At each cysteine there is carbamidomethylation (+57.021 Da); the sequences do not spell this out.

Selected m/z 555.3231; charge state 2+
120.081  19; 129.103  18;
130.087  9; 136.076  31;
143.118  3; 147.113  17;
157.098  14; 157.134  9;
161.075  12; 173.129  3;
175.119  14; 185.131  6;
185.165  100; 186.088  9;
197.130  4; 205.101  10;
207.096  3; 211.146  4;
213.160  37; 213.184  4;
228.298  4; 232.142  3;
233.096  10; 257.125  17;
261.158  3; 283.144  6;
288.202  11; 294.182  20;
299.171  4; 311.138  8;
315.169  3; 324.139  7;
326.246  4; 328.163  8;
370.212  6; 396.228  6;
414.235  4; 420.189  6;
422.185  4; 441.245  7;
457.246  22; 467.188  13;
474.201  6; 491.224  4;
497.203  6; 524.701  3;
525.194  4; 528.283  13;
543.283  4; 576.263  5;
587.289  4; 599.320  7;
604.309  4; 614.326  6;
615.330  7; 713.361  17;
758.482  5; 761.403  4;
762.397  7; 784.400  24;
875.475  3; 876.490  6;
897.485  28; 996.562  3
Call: LVLANAAYFK
Certainty: 99%
Modified residues: none
Error: +3.2 ppm
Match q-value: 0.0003
From protein: Serpin-6 (100126553, A8IE37)
Measured neutral mass: 1108.632 Da
Order taken from the database: none
Assignments:
120.081,imm(F)
129.103,y1-H2O
130.087,y1-NH3
136.076,imm(Y)
147.113,y1
157.134,int(LA-CO)
185.131,int(LA)
185.165,a2
186.088,int(AN)
213.160,b2
257.125,int(ANA)
283.144,int(YF-CO)
294.182,y2
299.171,int(LAN)
311.138,int(YF)
326.246,b3
328.163,int(ANAA)
370.212,int(LANA)
420.189,int(NAAY)
457.246,y3
528.283,y4
599.320,y5
713.361,y6
784.400,y7
897.485,y8
996.562,y9

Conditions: The sample comes from Bombyx mori. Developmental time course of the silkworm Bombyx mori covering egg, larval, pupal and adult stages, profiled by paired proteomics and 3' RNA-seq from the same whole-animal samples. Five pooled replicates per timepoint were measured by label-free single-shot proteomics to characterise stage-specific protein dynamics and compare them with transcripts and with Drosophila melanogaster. Experimental condition: material: whole animal; time: pupa, day 3 post-pupation; stage: pupa. Proteins were digested with trypsin. MS2 spectra: HCD, acquired on Orbitrap Exploris 480.